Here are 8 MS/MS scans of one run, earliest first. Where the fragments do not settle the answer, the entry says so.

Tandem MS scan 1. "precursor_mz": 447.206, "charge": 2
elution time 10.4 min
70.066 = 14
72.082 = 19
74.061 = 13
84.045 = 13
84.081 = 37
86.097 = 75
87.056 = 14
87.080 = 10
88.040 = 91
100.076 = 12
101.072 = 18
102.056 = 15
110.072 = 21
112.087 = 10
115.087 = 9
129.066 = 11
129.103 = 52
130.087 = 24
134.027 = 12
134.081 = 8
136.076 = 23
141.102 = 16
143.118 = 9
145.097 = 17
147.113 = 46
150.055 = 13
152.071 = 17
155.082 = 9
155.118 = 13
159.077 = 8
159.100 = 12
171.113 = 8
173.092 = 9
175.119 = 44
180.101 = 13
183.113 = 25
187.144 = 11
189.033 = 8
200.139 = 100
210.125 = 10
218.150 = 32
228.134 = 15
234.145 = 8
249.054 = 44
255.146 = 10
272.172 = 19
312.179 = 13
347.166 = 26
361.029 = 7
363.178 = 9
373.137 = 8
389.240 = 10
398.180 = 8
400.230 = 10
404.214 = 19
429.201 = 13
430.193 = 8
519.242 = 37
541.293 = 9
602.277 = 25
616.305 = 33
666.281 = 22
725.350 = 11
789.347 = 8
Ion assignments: 147.113 is y1, 218.150 is y2, 404.214 is y4, 519.242 is y5, 666.281 is y6, 228.134 is b2, 129.103 is y1-H2O, 130.087 is y1-NH3, 602.277 is y6-CH4SO, 210.125 is b2-H2O, 87.056 is a1, 200.139 is a2, 373.137 is int(N(+0.98)GEA), 84.045 is immonium E-H2O, 84.081 is immonium K-NH3, 86.097 is immonium L/I, 102.056 is immonium E
Putative peptide: NLM(+15.99)N(+0.98)GEAK, very high
Modified residues: oxidation on M3 and deamidation on N4; Matched intensity: 42%; Source protein: Probable sodium/potassium-transporting ATPase subunit beta-3 (nkb-3, Q9XUY5); Order not fixed by the main ion series: N1-L2, G5-E6

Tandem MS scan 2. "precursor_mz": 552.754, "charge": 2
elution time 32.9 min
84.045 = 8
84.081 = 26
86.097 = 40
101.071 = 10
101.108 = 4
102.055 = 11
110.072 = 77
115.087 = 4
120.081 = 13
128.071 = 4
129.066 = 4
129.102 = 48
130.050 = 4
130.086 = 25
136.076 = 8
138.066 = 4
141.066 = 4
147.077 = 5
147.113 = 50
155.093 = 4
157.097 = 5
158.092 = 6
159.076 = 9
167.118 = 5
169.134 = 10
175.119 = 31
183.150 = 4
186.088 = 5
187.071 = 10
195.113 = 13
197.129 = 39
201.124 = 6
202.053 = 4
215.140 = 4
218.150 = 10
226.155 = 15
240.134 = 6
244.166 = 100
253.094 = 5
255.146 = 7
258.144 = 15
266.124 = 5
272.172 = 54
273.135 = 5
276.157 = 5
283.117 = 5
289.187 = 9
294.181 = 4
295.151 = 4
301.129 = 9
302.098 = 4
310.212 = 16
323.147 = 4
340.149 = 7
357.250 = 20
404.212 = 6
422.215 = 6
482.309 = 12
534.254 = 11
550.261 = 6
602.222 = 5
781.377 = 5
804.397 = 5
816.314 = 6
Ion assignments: 147.113 is y1, 218.150 is y2, 289.187 is y3, 404.212 is y4, 301.129 is b2, 602.222 is b5, 816.314 is b7, 129.102 is y1-H2O, 130.086 is y1-NH3, 201.124 is y2-NH3, 283.117 is b2-H2O, 273.135 is a2, 302.098 is int(DDA), 84.081 is immonium K-NH3, 101.108 is immonium K, 110.072 is immonium H, 120.081 is immonium F
Putative peptide: H(+15.99)FDDAVDAAK, moderate

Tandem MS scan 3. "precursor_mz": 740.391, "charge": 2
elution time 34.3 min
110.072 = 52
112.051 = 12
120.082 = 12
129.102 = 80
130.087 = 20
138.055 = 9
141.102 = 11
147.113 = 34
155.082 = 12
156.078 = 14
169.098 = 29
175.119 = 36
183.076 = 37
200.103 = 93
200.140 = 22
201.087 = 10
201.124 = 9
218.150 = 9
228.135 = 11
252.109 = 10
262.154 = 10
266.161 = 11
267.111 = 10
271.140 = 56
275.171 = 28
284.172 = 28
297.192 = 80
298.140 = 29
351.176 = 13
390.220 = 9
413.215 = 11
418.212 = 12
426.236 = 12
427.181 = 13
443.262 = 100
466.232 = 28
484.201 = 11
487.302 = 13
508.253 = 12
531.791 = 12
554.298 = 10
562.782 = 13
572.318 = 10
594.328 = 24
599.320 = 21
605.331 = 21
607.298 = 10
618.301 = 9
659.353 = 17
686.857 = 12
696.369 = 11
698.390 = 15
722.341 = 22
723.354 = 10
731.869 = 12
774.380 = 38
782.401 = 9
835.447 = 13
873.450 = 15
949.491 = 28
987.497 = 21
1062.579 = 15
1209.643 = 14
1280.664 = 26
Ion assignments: 147.113 is y1, 284.172 is y2, 413.215 is y3, 599.320 is y4, 698.390 is y5, 835.447 is y6, 949.491 is y7, 1062.579 is y8, 531.791 is y8 2+, 1209.643 is y9, 605.331 is y9 2+, 1280.664 is y10, 200.103 is b2, 271.140 is b3, 418.212 is b4, 782.401 is b7, 129.102 is y1-H2O, 130.087 is y1-NH3, 266.161 is y2-H2O, 466.232 is y7-H2O 2+, 696.369 is y11-NH3 2+, 183.076 is b2-NH3, 731.869 is parent-NH3 2+, 200.140 is int(LN-CO), 228.135 is int(LN), 252.109 is int(NH), 267.111 is int(EH), 110.072 is immonium H, 120.082 is immonium F
Putative peptide: AQAFLNHVK(+58.01)EHK, moderate

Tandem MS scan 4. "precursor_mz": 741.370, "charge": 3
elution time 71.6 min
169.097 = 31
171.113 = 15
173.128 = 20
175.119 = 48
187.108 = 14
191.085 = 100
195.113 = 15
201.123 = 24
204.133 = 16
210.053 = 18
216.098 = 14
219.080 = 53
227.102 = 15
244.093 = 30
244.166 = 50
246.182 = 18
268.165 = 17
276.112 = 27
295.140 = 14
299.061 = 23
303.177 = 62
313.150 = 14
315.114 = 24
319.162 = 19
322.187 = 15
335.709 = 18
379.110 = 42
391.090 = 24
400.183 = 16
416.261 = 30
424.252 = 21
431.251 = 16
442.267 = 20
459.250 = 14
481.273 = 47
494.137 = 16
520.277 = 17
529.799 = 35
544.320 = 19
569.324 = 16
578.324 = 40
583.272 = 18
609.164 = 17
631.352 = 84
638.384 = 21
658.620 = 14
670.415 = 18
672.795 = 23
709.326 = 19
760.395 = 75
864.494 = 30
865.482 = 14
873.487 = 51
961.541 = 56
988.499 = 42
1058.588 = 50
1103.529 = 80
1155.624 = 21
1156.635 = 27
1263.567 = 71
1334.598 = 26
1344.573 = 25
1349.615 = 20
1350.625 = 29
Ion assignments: 244.166 is y2, 442.267 is y4, 638.384 is y6, 864.494 is y8, 961.541 is y9, 481.273 is y9 2+, 1058.588 is y10, 529.799 is y10 2+, 578.324 is y11 2+, 187.108 is b2, 424.252 is y4-H2O, 569.324 is y11-H2O 2+, 169.097 is b2-H2O, 295.140 is int(PSQ-H2O), 313.150 is int(PSQ), 400.183 is int(PSQS), 520.277 is int(PPEPV)
Putative peptide: VSM(+15.99)APSQSSSSPPPPEPVPTPK as its M+2 isotope, moderate; or VSMAP(+15.99)SQSSSSPPPPEPVPTPK as its M+2 isotope, very low
The fragments leave the site open.
Source protein: Coronin-7 (pod-1, K8ESK9)

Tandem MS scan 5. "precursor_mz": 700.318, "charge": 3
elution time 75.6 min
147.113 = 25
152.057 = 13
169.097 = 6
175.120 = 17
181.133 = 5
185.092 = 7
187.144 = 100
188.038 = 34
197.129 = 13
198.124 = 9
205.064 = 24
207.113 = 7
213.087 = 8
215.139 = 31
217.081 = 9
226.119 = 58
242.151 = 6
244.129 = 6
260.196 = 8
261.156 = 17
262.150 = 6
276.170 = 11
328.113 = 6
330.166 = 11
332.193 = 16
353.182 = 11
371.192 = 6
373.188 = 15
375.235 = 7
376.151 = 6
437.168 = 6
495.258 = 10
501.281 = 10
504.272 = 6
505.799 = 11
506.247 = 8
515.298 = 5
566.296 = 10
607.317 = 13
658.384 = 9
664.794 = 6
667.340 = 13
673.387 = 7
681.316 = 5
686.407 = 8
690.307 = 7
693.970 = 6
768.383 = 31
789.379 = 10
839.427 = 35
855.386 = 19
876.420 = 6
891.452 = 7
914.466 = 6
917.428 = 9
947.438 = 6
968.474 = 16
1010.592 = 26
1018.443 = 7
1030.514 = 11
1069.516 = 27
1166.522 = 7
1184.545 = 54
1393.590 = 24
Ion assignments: 147.113 is y1, 261.156 is y2, 332.193 is y3, 495.258 is y4, 566.296 is y5, 681.316 is y6, 855.386 is y8, 1018.443 is y9, 1393.590 is y12, 947.438 is y16 2+, 205.064 is b2, 917.428 is b8, 244.129 is y2-NH3, 693.970 is parent-H2O 3+
Putative peptide: GM(+15.99)PQFKPDYYSSDAYANK as its M+1 isotope, very high
Modified residues: oxidation on M2; Matched intensity: 20%; Source protein: Uncharacterized protein (CELE_F10E7.6, Q19303); Order not fixed by the main ion series: G1-M2, P3-K6, P7-D8

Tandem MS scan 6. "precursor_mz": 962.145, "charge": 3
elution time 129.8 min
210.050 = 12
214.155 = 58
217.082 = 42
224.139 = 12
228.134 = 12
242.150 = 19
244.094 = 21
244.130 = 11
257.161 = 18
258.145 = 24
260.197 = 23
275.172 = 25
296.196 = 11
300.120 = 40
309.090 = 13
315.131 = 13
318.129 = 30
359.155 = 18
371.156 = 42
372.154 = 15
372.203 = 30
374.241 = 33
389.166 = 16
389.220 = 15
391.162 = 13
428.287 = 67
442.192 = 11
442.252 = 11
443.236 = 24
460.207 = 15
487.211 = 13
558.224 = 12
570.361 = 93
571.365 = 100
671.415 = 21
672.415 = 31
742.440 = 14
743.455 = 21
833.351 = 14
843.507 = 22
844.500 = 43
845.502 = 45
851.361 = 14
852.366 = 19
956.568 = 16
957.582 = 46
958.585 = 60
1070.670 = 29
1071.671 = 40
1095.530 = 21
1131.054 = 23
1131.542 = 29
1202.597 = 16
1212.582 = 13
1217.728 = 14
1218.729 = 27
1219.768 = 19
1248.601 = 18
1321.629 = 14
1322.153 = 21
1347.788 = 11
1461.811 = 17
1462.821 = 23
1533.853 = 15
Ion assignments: 260.197 is y2, 428.287 is y4, 1095.530 is y18 2+, 1131.054 is y19 2+, 1212.582 is y20 2+, 1321.629 is y22 2+, 242.150 is b2, 389.220 is b3, 224.139 is b2-H2O, 443.236 is b4-NH3, 214.155 is a2
Putative peptide: QIFAYAGQQYEDNRVTQEQWPALK as its M+1 isotope, high
Modified residues: none; Matched intensity: 18%; Source protein: Probable glutathione S-transferase 5 (gst-5, Q09596); Order not fixed by the main ion series: Q1-I2, G7-W20, P21-A22, L23-K24

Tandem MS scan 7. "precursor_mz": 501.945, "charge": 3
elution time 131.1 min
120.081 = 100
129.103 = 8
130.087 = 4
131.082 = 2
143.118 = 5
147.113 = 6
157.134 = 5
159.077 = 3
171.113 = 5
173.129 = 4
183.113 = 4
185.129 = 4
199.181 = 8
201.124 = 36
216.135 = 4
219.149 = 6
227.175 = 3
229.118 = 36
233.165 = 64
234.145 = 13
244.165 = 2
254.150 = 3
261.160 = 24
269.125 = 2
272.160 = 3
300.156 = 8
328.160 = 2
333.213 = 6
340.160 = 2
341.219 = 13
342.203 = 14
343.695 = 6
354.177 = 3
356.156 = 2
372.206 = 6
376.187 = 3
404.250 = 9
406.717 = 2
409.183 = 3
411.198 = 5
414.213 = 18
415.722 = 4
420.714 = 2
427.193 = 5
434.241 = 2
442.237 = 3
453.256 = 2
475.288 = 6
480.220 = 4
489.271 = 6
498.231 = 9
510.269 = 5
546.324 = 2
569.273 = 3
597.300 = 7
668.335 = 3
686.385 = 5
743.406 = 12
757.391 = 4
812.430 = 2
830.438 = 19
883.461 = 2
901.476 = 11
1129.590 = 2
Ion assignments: 147.113 is y1, 244.165 is y2, 341.219 is y3, 171.113 is y3 2+, 227.175 is b2, 686.385 is b6, 343.695 is b6 2+, 489.271 is b9 2+, 129.103 is y1-H2O, 130.087 is y1-NH3, 510.269 is y4-NH3, 199.181 is a2
Putative peptide: LLTSRDPPPWPPK, very low; or LLFAFKMYDLNK as its M+1 isotope, very low
More than one peptide fits the precursor and some of the fragments.

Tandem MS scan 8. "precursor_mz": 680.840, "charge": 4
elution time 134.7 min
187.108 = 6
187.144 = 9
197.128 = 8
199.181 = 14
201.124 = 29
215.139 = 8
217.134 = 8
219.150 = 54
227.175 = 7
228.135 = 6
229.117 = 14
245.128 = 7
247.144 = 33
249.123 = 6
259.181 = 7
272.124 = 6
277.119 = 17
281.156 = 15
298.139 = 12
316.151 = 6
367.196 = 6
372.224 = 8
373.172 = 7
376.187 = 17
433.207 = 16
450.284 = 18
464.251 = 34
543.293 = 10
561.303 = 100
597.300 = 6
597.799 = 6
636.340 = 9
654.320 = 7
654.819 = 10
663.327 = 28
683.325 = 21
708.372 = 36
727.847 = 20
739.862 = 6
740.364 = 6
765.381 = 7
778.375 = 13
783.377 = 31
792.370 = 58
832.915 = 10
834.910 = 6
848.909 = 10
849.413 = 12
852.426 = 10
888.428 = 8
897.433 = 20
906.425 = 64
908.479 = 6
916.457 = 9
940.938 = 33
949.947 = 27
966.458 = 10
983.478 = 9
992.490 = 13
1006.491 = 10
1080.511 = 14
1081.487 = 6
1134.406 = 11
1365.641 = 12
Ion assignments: 367.196 is y3, 464.251 is y4, 561.303 is y5, 281.156 is y5 2+, 708.372 is y6, 663.327 is b11 2+, 727.847 is b12 2+, 792.370 is b13 2+, 848.909 is b14 2+, 906.425 is b15 2+, 949.947 is b16 2+, 1006.491 is b17 2+, 597.300 is b10-NH3 2+, 654.320 is b11-H2O 2+, 654.819 is b11-NH3 2+, 940.938 is b16-H2O 2+, 215.139 is a2, 201.124 is int(SL), 217.134 is int(FP-CO), 229.117 is int(ID), 245.128 is int(FP), 298.139 is int(LDS-H2O), 316.151 is int(LDS), 597.799 is b10-NH3 2+ isotope, 849.413 is b14 2+ isotope
Putative peptide: EIDDRNRPLTDEELDSLFPPGYK as its M+1 isotope, high
Modified residues: none; Matched intensity: 54%; Source protein: Splicing factor 3B subunit 1 domain-containing protein (sftb-1, G5EEQ8); Order not fixed by the main ion series: E1-D11, G21-K23

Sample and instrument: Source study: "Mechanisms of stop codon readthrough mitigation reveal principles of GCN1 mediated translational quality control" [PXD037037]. Species in the dataset: Caenorhabditis elegans and Homo sapiens. Digestion was done with trypsin. The peptide ions were fragmented by HCD; the mass spectrometer was Q Exactive HF.